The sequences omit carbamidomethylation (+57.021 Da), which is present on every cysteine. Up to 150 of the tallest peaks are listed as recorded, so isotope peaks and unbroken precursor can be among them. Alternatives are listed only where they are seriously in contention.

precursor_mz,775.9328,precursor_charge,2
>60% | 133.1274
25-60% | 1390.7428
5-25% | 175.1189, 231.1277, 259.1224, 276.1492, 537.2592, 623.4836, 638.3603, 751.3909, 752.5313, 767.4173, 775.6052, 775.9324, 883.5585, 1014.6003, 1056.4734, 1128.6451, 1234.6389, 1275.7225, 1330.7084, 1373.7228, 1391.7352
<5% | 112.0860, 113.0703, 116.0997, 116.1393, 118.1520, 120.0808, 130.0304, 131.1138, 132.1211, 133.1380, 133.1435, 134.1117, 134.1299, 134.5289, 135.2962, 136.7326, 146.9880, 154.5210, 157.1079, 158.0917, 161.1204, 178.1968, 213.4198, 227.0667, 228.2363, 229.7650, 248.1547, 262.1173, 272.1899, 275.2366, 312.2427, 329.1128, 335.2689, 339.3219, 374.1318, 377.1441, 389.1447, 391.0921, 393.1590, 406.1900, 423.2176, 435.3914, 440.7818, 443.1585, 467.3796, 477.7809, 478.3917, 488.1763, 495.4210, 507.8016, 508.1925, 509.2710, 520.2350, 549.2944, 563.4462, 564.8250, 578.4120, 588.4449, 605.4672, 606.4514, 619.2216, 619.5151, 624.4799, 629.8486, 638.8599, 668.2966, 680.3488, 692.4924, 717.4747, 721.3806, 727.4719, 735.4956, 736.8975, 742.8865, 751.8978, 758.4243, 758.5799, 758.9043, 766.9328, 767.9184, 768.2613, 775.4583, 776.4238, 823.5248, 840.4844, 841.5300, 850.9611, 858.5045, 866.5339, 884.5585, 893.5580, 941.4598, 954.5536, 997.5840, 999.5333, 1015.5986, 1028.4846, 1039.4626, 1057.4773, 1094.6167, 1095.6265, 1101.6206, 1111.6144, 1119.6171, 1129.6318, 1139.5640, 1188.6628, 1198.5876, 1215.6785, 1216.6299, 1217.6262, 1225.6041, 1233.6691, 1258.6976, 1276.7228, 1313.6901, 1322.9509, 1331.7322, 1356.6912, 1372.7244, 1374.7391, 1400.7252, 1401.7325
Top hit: (+32.06)-QDFNMMEQK(+32.06)K(+32.06)R (strong)
Calculated monoisotopic mass: 1549.8498 Da
Bonds covered: 10 of 10
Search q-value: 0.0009
From protein: Alpha-adducin (Add1, Q9QYC0)
Location: 47-57
Organism: Mus musculus
Observed mass: 1549.851 Da
Residues the ladder does not order: none
Marked peaks:
a1: 133.1274
y10: 1390.7428
y9: 1275.7225
y9(2+): 638.3603
prec(2+): 775.9324
y1: 175.1189
y10+i: 1391.7352
y8: 1128.6451
y4: 623.4836
y10-NH3: 1373.7228
prec-NH3(2+): 767.4173
y6: 883.5585
b2: 276.1492
y7: 1014.6003
y5: 752.5313
b4: 537.2592
b2-NH3: 259.1224
b4-NH3: 520.2350
a2: 248.1547
imm F: 120.0808
y8-NH3: 1111.6144
y9-NH3: 1258.6976
y2: 335.2689
y3: 495.4210
y4-NH3: 606.4514
y9-NH3(2+): 629.8486
y8(2+): 564.8250
y6-NH3: 866.5339
b3: 423.2176
prec-H2O(2+): 766.9328
y9+i: 1276.7228
b5: 668.2966
y10-H2O: 1372.7244
y9(2+)+i: 638.8599
internal DFN: 377.1441
prec-NH3(2+)+i: 767.9184
y7-NH3: 997.5840
y3-NH3: 478.3917
imm R-NH3: 112.0860
y7+i: 1015.5986
y6+i: 884.5585
b3-NH3: 406.1900
internal FN: 262.1173
y1-H2O: 157.1079
b9-H2O: 1198.5876
internal FNM: 393.1590
y5-NH3: 735.4956
y1-NH3: 158.0917
y4-H2O: 605.4672
internal EQK(+32.06)K(+32.06): 578.4120
b1: 161.1204
y7(2+): 507.8016

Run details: Species sampled: Mus musculus. Sample details: strain: C57BL/6; material: primary cortical neurons (embryonic, 7 days in vitro); medium: neurobasal medium with B27; extract: N-terminal peptide enrichment (TAILS); fraction: fraction 2. The proteins had been digested by trypsin. Tandem mass spectra were obtained on LTQ Orbitrap by means of HCD fragmentation.